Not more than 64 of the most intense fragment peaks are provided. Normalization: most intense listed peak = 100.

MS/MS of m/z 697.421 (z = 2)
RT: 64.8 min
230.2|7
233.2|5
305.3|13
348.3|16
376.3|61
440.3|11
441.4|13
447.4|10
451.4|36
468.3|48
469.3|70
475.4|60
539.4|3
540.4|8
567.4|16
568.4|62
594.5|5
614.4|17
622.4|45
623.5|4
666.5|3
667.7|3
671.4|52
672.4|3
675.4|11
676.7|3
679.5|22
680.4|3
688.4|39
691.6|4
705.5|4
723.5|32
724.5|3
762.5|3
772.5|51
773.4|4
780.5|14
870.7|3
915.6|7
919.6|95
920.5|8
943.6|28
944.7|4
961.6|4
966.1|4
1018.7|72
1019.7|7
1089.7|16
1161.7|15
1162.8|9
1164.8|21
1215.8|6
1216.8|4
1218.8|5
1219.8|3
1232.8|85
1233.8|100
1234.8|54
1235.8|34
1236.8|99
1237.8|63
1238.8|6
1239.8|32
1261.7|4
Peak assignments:
451.4 y1 +K(+304.21)
614.4 y2 +Y
671.4 y3 +G
772.5 y4 +T
919.6 y5 +F
1018.7 y6 +V
376.3 b1 +(+304.21)-A
475.4 b2 +V
622.4 b3 +F
723.5 b4 +T
780.5 b5 +G
943.6 b6 +Y
705.5 b4-18
762.5 b5-18
348.3 a1
447.4 a2
594.5 a3
915.6 a6
688.4 precursor-18^2+
623.5 b3 iso1
672.4 y3 iso1
724.5 b4 iso1
773.4 y4 iso1
920.5 y5 iso1
944.7 b6 iso1
1019.7 y6 iso1
Plausible peptides:
#1 (+304.21)-AVFTGYK(+304.21), 0.99
Chemical formula: C54[13C]14H106N10[15N]4O16 | Bonds covered: 6 of 6 | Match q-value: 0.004 | Protein match: Large ribosomal subunit protein eL33 (RpL35A, Q9VNB9) | Precursor neutral mass: 1392.827 Da

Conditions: organism=Drosophila melanogaster. The study maps proteins in proximity to the receptor tyrosine kinase Alk in the Drosophila larval brain by in vivo proximity labelling with BirA*, TurboID and miniTurbo fused to endogenous Alk via CRISPR/Cas9 knock-in. Biotinylated proteins were enriched on streptavidin and quantified by multiplexed TMTpro LC-MS/MS against control brains. The sample: material: larval brain; extract: streptavidin pull-down of biotinylated proteins. Protein digestion was performed with trypsin. Recorded with CID fragmentation (instrument: Orbitrap Fusion Lumos). Fragment m/z values are accurate only to about 0.5.